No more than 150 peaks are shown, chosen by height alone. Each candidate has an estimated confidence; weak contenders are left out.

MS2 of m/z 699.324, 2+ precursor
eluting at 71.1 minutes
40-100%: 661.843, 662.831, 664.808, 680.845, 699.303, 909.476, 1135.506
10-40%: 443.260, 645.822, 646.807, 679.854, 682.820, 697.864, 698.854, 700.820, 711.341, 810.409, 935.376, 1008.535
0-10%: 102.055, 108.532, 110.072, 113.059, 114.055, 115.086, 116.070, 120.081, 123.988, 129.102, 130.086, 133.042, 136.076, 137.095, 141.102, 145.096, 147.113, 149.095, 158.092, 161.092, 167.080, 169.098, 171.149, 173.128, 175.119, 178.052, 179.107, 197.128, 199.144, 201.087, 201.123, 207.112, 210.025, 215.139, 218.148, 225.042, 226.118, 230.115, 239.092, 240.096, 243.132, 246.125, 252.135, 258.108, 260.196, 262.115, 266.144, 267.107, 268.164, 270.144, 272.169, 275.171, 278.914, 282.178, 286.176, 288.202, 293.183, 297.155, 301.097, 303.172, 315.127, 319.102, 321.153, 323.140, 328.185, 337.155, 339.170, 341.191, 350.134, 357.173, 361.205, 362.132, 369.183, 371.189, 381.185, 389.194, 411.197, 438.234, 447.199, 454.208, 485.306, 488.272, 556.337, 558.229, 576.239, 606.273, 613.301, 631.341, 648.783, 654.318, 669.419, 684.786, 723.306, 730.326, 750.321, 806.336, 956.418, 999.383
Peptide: VVSIEM[+15.9949]FEHM[+31.9898]K
Assignment confidence: low, 40%
Marked peaks: 102.055 (E immonium) | 110.072 (H immonium) | 120.081 (F immonium) | 129.102 (y1-H2O+) | 130.086 (y1-NH3+) | 147.113 (y1+) | 171.149 (a2+) | 199.144 (b2+) | 268.164 (b3-H2O+) | 286.176 (b3+) | 447.199 (y3+) | 558.229 (y4-H2O+) | 576.239 (y4+) | 723.306 (y5+) | 999.383 (y7+) | 1135.506 (y9-CH4SO+)

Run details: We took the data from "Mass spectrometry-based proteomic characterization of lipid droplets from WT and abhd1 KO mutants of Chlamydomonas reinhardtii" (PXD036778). The biological source of the sample is Chlamydomonas reinhardtii. Experimental condition: material: isolated lipid droplets; treatment: nitrogen starvation; genotype: abhd1-1 knockout. Protease: trypsin. Acquisition was done on Q Exactive HF.